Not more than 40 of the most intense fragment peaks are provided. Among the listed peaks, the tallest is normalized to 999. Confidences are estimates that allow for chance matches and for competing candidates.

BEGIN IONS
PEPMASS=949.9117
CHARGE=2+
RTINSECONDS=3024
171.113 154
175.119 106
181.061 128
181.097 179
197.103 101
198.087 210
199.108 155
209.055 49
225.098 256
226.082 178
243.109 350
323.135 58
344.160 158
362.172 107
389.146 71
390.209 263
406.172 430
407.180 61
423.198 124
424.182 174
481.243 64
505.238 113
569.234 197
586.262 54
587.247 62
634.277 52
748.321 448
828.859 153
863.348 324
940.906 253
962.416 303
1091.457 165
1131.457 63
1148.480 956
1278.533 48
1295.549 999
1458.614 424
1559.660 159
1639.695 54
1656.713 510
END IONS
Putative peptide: QNPTYFGEVDNEDSQR (0.99)
Mods: none; Elemental formula: C79H115N23O32; Bonds covered: 13 of 15; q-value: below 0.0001; Protein's organism: Entamoeba histolytica; Observed mass: 1897.809 Da; Order taken from the database: Q1-N2, S14-Q15
Matched peaks: internal PT-CO 171.113 | y1 175.119 | internal PT-H2O 181.097 | internal PT 199.108 | b2-H2O 225.098 | b2-NH3 226.082 | b2 243.109 | b3-NH3 323.135 | internal PTY-H2O 344.160 | internal PTY 362.172 | y3 390.209 | b4-H2O 423.198 | b4-NH3 424.182 | y4 505.238 | b5-H2O 586.262 | b5-NH3 587.247 | y5 634.277 | y6 748.321 | y14^2 828.859 | y7 863.348 | precursor-H2O^2 940.906 | y8 962.416 | y9 1091.457 | y10-NH3 1131.457 | y10 1148.480 | y11-NH3 1278.533 | y11 1295.549 | y12 1458.614 | y13 1559.660 | y14-NH3 1639.695 | y14 1656.713

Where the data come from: Source species: Entamoeba histolytica HM-1:IMSS. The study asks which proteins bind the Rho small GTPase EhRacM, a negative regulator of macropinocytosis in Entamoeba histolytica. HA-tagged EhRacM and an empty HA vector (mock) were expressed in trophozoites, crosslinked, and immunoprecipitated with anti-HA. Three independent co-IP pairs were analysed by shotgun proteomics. Conditions of this sample: strain: HM-1:IMSS; material: trophozoites; genotype: HA-EhRacM overexpression; treatment: DSP crosslinking; medium: BIS medium; extract: anti-HA co-immunoprecipitation eluate. Enzyme used for proteolysis: trypsin. Tandem mass spectra were obtained on Orbitrap Fusion Lumos.